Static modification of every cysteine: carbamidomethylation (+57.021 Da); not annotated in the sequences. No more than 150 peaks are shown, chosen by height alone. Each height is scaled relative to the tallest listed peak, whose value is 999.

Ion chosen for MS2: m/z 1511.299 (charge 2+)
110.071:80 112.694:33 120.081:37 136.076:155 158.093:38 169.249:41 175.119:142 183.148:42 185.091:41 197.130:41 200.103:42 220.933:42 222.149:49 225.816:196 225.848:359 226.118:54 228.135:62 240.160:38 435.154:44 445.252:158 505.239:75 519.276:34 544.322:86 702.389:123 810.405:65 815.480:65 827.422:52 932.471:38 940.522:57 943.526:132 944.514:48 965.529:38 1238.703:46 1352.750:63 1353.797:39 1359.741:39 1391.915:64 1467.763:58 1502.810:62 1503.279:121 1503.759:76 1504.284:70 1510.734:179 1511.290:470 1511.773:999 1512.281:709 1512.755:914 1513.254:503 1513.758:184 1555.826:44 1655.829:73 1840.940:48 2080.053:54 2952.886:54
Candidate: AQNVTLEAILQNATSDNPVVQLSAVQAAR [strong, 90%]
Formula: C128H217N39O45; Theoretical neutral mass: 3020.5891 Da; Organism: Homo sapiens
Labelled peaks:
mz,ion
445.252,y4+
175.119,y1+
943.526,y9+
702.389,y7+
544.322,y5+
810.405,b8-NH3+
815.480,y8+
1352.750,y13+
1502.810,parent-NH3++
1467.763,b14+
940.522,b9+
827.422,b8+
1840.940,y18+
1238.703,y12+
200.103,b2+
158.093,y1-NH3+

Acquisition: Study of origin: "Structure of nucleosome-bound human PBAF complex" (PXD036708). The material is from Homo sapiens. PBAF (expressed in Expi293F cells) mixed 1:1 with acetylated nucleosome plus ADP-BeF3, cross-linked with DSS, acetone precipitated, reduced, alkylated, trypsin digested, C18 desalted; EASY-nLC, Q Exactive DDA, pLink2 analysis. Recorded for this sample: strain: Expi293F; material: purified recombinant PBAF complex bound to acetylated nucleosome; treatment: DSS cross-linking with ADP-BeF3. Enzymatic digestion was performed using trypsin. Setup: Q Exactive, HCD.